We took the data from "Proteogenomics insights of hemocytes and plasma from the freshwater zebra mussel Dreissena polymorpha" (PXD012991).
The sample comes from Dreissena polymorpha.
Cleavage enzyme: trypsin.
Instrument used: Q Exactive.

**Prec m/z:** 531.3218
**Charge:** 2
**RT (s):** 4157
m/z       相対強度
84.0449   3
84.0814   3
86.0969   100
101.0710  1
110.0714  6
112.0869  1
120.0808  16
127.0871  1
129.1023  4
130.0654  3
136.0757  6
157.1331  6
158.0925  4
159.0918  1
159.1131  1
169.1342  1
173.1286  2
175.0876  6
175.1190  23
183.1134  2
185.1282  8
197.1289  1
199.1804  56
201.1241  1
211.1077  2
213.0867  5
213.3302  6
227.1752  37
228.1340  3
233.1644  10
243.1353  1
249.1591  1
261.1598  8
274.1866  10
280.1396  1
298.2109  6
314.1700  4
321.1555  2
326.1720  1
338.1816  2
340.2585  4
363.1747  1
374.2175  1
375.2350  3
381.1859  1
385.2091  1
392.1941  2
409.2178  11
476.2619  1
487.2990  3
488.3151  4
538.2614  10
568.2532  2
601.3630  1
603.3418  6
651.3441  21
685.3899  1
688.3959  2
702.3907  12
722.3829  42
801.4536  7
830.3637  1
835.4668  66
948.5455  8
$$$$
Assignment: ILLALEAYR
P(correct): 99%
PTMs: none | Elemental formula: C50H84N12O13 | Theoretical neutral mass: 1060.6281 Da | Mass error: +0.9 ppm | Explained intensity: 75% | Backbone bonds with an ion: 8 of 8 | Precursor neutral mass: 1060.629 Da | Residues the ladder does not order: none
Explained peaks: 86.10 -> L/I immonium, 835.47 -> y7, 199.18 -> a2, 722.38 -> y6, 227.18 -> b2, 175.12 -> y1, 651.34 -> y5, 409.22 -> y3, 538.26 -> y4, 185.13 -> internal-LA, 948.55 -> y8, 157.13 -> internal-LA-CO, 136.08 -> Y immonium, 298.21 -> internal-LLA, 158.09 -> y1-NH3, 314.17 -> internal-ALE, 340.26 -> b3, 84.04 -> E-H2O immonium, 321.16 -> y2-NH3, 392.19 -> y3-NH3, 338.18 -> y2, 326.17 -> y5 2+, 243.14 -> internal-LE, 112.09 -> R-NH3 immonium, 385.21 -> internal-ALEA